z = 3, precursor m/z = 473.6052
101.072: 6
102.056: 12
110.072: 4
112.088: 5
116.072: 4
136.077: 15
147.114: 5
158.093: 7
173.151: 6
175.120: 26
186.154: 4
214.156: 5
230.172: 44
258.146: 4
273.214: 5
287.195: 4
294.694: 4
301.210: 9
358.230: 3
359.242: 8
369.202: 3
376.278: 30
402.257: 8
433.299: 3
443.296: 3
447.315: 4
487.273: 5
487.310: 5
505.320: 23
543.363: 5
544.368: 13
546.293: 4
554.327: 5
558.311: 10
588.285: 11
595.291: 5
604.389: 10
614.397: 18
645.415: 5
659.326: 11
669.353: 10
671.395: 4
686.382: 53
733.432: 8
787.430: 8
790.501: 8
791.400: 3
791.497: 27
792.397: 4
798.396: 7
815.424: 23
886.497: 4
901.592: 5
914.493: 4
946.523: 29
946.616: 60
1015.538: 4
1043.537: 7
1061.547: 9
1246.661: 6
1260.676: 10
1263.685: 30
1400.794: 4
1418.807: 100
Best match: (tmt)-RGQDEVQ(deam)K(tmt)
Match confidence: 0.99
Theoretical neutral mass: 1417.7931 Da; Mass error: +0.5 ppm; Share of listed intensity explained: 48%; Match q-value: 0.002; Organism: Cupriavidus necator; Order taken from the database: R1-G2, Q3-D4
Ion assignments: 101.072 [Imm-Q] | 102.056 [Imm-E] | 112.088 [Imm-R-NH3] | 230.172 [tag ion] | 376.278 [y1] | 443.296 [b2] | 487.310 [y2-H2O] | 505.320 [y2] | 543.363 [a3] | 554.327 [b3-NH3] | 604.389 [y3] | 669.353 [b4-NH3] | 686.382 [b4] | 733.432 [y4] | 787.430 [a5] | 798.396 [b5-NH3] | 815.424 [b5] | 886.497 [a6] | 914.493 [b6] | 1015.538 [y7-H2O] | 1043.537 [b7] | 1418.807 [precursor]

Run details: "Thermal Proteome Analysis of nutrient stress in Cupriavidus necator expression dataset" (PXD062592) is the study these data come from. Origin (species): Cupriavidus necator H16. Enzyme: trypsin. Acquisition was done on Q Exactive. Fragment peaks have been charge-reduced to 1+ wherever their charge could be determined.